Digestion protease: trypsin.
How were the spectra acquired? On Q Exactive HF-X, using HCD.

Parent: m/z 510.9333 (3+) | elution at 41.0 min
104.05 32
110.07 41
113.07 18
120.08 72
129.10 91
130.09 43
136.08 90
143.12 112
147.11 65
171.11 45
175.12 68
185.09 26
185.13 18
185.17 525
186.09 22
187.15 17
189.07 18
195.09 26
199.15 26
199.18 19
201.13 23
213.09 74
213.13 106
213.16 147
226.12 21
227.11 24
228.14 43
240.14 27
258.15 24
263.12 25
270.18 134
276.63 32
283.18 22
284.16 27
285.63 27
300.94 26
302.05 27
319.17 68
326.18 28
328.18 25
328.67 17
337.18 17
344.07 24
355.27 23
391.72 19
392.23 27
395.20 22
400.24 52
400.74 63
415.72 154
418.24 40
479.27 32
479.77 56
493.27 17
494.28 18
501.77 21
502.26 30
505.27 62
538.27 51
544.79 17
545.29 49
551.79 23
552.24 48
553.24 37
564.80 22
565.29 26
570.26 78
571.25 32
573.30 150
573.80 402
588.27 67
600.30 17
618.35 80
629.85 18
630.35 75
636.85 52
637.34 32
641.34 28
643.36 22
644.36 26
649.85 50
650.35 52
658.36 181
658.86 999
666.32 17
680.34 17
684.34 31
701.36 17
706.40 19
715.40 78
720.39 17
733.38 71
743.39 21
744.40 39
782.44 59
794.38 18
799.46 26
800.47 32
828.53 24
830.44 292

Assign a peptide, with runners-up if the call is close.
EKDNTLPDLSVGDK
Confidence in the match: confident, 99%
Not ruled out: none close

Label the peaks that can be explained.
- 147.11: y1
- 319.17: y3
- 418.24: y4
- 505.27: y5
- 618.35: y6
- 733.38: y7
- 830.44: y8
- 415.72: y8 2+
- 258.15: b2
- 588.27: b5
- 701.36: b6
- 129.10: y1-H2O
- 130.09: y1-NH3
- 240.14: b2-H2O
- 570.26: b5-H2O
- 285.63: b5-H2O 2+
- 684.34: b6-NH3